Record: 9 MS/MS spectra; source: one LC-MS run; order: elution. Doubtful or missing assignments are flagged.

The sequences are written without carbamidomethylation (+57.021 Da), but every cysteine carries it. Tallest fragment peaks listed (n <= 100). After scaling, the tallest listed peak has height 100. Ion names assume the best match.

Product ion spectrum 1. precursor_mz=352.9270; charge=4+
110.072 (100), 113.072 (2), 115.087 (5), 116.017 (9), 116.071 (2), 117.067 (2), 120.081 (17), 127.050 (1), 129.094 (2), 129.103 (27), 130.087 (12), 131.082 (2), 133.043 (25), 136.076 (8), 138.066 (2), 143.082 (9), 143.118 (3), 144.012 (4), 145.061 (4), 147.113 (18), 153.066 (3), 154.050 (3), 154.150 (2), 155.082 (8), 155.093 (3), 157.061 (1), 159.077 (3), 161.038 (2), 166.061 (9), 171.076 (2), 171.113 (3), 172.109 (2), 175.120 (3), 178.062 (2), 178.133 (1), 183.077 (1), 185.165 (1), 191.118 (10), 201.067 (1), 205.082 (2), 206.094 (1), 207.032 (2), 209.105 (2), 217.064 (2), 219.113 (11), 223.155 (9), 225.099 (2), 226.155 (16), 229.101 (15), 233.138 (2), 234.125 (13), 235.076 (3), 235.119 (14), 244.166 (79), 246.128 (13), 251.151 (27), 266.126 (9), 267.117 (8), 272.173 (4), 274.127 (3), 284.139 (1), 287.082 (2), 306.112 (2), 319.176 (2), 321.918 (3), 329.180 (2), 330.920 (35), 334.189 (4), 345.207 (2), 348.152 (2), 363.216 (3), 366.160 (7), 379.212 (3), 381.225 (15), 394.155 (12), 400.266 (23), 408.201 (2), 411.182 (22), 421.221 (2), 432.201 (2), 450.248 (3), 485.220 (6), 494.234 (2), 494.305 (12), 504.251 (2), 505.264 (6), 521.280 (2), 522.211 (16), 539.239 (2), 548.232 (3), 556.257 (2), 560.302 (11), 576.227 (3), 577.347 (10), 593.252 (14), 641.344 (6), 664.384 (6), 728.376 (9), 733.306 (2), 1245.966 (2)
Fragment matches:
ion	m/z
y1	147.11
y2	244.17
y3	381.23
y3++	191.12
y4	494.31
y5	641.34
y6	728.38
b3	411.18
b3++	206.09
b4	539.24
y1-H2O	129.10
y1-NH3	130.09
y2-H2O	226.16
y3-H2O	363.22
y5-CH4SO	577.35
b4-NH3	522.21
b5-NH3	593.25
a1	133.04
a2	246.13
internal-AA-CO	115.09
internal-AS-CO	131.08
internal-AA	143.08
internal-AS	159.08
internal-SM[+15.9949]-H2O	217.06
internal-LH-CO	223.16
internal-SM[+15.9949]	235.08
internal-HP	235.12
internal-LH	251.15
internal-HQ	266.13
internal-ASM[+15.9949]	306.11
internal-LHQ	379.21
internal-HQAA	408.20
internal-LHQA	450.25
internal-SM[+15.9949]IH	485.22
imm H	110.07
Candidates:
1) CLHQAASM[+15.9949]IHPK [0.99]

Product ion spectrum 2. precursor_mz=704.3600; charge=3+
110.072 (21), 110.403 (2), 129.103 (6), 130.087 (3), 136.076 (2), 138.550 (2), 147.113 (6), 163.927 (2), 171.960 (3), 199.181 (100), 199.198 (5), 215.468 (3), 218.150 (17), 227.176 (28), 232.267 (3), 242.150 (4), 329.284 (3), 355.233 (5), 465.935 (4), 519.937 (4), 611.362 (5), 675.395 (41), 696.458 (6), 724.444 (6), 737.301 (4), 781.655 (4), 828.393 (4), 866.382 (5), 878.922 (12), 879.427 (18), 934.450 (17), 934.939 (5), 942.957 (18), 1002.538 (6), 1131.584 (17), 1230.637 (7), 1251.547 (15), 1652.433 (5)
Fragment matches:
ion	m/z
y1	147.11
y2	218.15
y9	1002.54
y10	1131.58
y11	1230.64
y14++	828.39
y15++	878.92
y16++	942.96
b2	227.18
b3	355.23
y1-H2O	129.10
y1-NH3	130.09
y16-NH3++	934.45
a2	199.18
internal-IQ	242.15
imm H	110.07
y15++ iso1	879.43
Candidates:
1) LIQTCQHVEVNASRQEAK [0.90]

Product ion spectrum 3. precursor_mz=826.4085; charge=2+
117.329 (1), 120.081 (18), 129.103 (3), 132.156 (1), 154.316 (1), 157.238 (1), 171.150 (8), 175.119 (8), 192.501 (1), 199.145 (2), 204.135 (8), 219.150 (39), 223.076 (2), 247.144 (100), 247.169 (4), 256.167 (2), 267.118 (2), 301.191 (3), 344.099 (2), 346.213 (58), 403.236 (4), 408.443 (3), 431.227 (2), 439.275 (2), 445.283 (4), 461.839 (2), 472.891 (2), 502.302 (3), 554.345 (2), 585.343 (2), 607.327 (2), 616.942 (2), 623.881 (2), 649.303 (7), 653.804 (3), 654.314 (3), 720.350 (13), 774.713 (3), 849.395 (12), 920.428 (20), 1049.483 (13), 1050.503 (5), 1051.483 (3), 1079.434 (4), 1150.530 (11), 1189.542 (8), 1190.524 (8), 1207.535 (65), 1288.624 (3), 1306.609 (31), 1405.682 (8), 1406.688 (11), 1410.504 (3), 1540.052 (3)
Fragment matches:
ion	m/z
y2	204.14
y5	649.30
y6	720.35
y7	849.40
y8	920.43
y9	1049.48
y10	1150.53
y11	1207.54
y12	1306.61
y12++	653.80
y13	1405.68
b2	247.14
b3	346.21
b4	445.28
b5	502.30
y1-H2O	129.10
y11-H2O	1189.54
y11-NH3	1190.52
b6-H2O	585.34
a2	219.15
internal-VV-CO	171.15
internal-VV	199.15
internal-VVG	256.17
internal-FVVG	403.24
imm F	120.08
y13 iso1	1406.69
Candidates:
1) VFVVGTEAEACREGK [0.99]

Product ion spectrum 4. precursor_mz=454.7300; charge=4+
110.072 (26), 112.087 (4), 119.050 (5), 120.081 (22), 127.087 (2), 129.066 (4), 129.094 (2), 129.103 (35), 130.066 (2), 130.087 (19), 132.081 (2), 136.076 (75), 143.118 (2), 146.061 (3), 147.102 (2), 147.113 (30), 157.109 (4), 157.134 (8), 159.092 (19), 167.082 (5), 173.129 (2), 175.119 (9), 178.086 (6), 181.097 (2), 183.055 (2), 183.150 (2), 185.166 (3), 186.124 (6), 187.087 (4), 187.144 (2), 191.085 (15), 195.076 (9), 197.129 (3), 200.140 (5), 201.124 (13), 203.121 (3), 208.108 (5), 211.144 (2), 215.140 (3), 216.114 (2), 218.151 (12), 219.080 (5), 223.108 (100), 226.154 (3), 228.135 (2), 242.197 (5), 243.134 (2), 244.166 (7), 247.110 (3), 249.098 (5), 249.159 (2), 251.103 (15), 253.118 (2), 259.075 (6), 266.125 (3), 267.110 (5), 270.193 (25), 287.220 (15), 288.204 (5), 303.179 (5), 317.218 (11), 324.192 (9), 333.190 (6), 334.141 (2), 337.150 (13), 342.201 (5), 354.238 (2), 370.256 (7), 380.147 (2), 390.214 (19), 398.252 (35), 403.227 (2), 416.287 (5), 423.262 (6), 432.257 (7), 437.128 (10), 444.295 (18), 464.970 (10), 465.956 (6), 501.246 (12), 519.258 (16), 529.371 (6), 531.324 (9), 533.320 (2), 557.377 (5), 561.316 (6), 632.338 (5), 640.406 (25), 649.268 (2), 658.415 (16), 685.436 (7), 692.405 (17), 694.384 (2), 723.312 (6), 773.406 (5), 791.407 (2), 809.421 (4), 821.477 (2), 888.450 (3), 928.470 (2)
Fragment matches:
ion	m/z
y1	147.11
y2	333.19
y3	390.21
y4	519.26
y5	632.34
b2	270.19
b3	398.25
b4	561.32
b6	791.41
b7	928.47
y1-H2O	129.10
y1-NH3	130.09
y4-H2O	501.25
b2-NH3++	127.09
a2	242.20
a3	370.26
a4	533.32
imm H	110.07
imm R-NH3	112.09
imm Y	136.08
imm W	159.09
Candidates:
1) RLQYTEHQQLEGWK [0.90]

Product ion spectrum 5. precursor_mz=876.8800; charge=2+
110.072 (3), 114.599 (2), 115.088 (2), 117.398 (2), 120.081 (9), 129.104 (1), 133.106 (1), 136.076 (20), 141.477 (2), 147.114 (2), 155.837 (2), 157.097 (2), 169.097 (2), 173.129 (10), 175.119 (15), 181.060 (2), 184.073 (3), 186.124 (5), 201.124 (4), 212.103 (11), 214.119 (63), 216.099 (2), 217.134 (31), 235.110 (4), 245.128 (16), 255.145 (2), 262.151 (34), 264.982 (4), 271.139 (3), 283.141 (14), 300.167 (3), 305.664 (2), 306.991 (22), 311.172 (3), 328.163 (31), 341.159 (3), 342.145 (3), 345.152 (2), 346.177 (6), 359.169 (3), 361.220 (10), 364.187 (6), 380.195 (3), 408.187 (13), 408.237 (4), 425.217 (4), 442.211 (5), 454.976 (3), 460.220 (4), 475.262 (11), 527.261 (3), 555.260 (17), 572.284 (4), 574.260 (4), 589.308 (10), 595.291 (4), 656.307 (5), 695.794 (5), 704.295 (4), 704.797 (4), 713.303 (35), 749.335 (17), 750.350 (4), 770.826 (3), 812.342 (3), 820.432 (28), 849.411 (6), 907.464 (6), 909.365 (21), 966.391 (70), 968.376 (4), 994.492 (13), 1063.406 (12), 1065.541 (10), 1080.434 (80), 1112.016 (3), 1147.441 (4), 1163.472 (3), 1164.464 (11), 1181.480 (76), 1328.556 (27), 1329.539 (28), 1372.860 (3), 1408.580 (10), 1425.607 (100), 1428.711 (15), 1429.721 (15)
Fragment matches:
ion	m/z
y1	175.12
y2	262.15
y3	361.22
y4	475.26
y5	589.31
y6	749.34
y7	909.37
y8	966.39
y9	1080.43
y10	1181.48
y11	1328.56
y12	1425.61
y12++	713.30
b3	214.12
b4	328.16
b5	425.22
b6	572.28
b11	1164.46
y2-NH3	245.13
y9-NH3	1063.41
y10-H2O	1163.47
y12-NH3	1408.58
y12-H2O++	704.30
y12-NH3++	704.80
b5-NH3	408.19
b6-NH3	555.26
b7-NH3	656.31
b11-NH3	1147.44
a3	186.12
a4	300.17
internal-GV-CO	129.10
internal-GV	157.10
internal-NP	212.10
internal-TN	216.10
internal-GVN	271.14
internal-VNP	311.17
internal-PFT	346.18
internal-NPFT	460.22
imm F	120.08
Candidates:
1) GGVNPFTNGCCNNVSR [0.99]

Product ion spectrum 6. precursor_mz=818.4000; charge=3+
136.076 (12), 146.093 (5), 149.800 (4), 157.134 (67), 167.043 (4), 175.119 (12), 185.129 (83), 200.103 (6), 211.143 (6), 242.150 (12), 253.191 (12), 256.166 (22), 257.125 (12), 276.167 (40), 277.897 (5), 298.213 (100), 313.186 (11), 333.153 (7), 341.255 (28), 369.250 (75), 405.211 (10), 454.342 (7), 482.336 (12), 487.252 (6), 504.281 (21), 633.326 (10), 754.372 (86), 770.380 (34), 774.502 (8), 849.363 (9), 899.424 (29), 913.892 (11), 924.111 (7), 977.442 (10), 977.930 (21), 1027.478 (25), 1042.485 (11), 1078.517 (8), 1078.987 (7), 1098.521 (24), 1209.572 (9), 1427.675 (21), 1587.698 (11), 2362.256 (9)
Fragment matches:
ion	m/z
y1	175.12
y2	276.17
y3	405.21
y4	504.28
y5	633.33
y6	770.38
y7	899.42
y8	1027.48
y9	1098.52
y17++	1042.49
b2	185.13
b3	298.21
b4	369.25
b5	482.34
y4-NH3	487.25
y14-NH3++	849.36
a2	157.13
a4	341.26
a5	454.34
internal-QA	200.10
internal-LQ	242.15
internal-QQ	257.13
internal-ALQ	313.19
Candidates:
1) ALLALQQQCAEQAQEHEVETR picked at isotope +1 [0.75]

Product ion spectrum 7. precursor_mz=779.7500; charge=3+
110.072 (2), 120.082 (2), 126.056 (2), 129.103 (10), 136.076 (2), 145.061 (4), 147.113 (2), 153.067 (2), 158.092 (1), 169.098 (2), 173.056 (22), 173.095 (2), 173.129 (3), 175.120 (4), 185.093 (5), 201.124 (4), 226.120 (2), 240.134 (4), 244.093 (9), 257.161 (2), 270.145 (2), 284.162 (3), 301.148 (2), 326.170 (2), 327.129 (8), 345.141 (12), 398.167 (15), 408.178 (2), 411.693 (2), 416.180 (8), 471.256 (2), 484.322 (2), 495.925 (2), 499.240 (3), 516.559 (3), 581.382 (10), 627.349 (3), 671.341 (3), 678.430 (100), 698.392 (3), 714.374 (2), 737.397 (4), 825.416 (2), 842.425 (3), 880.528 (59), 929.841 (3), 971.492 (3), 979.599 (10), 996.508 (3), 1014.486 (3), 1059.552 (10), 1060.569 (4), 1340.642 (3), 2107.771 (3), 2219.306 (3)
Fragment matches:
ion	m/z
y1	175.12
y4	484.32
y5	581.38
y6	678.43
y8	880.53
y9	979.60
b1	173.06
b2	244.09
b3	345.14
b4	416.18
b10	1014.49
y1-NH3	158.09
y2-NH3	257.16
b3-H2O	327.13
b4-H2O	398.17
b10-NH3++	499.24
b14-H2O	1340.64
a1	145.06
internal-TV-CO	173.13
internal-TV	201.12
Candidates:
1) [+43.0058]-EATAQKPTGSVGSTVTTPPPLVR [0.99]

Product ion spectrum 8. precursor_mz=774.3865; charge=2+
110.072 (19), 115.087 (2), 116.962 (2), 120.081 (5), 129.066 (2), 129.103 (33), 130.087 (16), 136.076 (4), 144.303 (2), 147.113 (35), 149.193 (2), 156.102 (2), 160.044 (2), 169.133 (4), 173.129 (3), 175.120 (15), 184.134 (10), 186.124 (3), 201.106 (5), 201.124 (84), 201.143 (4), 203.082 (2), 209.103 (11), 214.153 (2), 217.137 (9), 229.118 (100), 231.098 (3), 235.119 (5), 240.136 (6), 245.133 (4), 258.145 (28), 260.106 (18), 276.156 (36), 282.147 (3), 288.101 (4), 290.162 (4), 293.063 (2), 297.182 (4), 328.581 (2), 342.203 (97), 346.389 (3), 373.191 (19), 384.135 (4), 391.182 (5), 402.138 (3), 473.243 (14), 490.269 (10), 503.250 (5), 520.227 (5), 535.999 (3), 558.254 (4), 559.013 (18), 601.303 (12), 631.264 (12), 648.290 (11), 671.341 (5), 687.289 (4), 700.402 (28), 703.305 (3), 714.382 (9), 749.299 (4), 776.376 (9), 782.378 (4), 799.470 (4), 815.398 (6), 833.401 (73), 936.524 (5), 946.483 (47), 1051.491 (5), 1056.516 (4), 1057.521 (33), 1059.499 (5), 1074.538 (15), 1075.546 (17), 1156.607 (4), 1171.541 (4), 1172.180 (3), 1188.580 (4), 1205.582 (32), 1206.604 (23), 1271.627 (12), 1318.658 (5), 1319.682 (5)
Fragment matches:
ion	m/z
y1	147.11
y2	276.16
y3	391.18
y4	520.23
y5	648.29
y6	776.38
y7	833.40
y8	946.48
y9	1074.54
y10	1205.58
y11	1318.66
b2	229.12
b3	342.20
b4	473.24
b5	601.30
b6	714.38
b10	1156.61
b11	1271.63
y1-H2O	129.10
y1-NH3	130.09
y2-H2O	258.15
y5-NH3	631.26
y7-H2O	815.40
y9-NH3	1057.52
a2	201.12
internal-GK	186.12
internal-LM-CO	217.14
internal-LM	245.13
internal-MQ	260.11
internal-LMQ	373.19
y9 iso1	1075.55
Candidates:
1) DILMQIGKQEDEK picked at isotope +1 [0.90]

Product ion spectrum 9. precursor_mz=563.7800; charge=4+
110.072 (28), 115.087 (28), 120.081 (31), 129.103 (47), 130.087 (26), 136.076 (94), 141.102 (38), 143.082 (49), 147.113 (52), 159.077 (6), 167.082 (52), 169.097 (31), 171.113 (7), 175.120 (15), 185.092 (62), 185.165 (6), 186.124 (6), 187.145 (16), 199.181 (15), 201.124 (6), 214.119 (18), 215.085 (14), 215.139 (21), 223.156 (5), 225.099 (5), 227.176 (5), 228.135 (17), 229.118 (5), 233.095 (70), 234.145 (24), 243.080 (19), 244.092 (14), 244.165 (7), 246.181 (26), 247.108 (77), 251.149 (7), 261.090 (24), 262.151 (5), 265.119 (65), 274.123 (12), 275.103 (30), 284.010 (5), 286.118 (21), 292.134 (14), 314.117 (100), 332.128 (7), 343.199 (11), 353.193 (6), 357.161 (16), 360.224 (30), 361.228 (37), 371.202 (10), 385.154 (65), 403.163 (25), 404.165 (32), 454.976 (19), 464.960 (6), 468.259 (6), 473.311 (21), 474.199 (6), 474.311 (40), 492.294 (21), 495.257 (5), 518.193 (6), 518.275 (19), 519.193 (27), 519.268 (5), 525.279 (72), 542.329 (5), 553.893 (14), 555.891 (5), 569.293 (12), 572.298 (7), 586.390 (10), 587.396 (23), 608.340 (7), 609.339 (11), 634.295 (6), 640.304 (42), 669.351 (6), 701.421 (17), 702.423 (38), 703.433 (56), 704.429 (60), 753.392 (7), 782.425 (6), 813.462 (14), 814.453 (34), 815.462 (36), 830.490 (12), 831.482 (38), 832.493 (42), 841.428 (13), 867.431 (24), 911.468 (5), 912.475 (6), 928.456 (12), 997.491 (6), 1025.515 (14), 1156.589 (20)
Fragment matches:
ion	m/z
y1	147.11
y2	234.15
y3	371.20
y4	468.26
y5	525.28
y6	640.30
y7	753.39
y8	867.43
b2	261.09
b3	332.13
b4	403.16
b5	474.20
y1-H2O	129.10
y1-NH3	130.09
y3-H2O	353.19
b2-H2O	243.08
b3-H2O	314.12
b4-H2O	385.15
a2	233.10
internal-AAA	214.12
internal-MAA	274.12
internal-PGRFN	572.30
internal-PPGRFN	669.35
imm H	110.07
imm F	120.08
Candidates:
1) EMAAAPPGRFNIENIDGPHSK picked at isotope +1 [0.90]

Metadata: Species: Homo sapiens. The digest was prepared with trypsin. Fragmentation was carried out by HCD.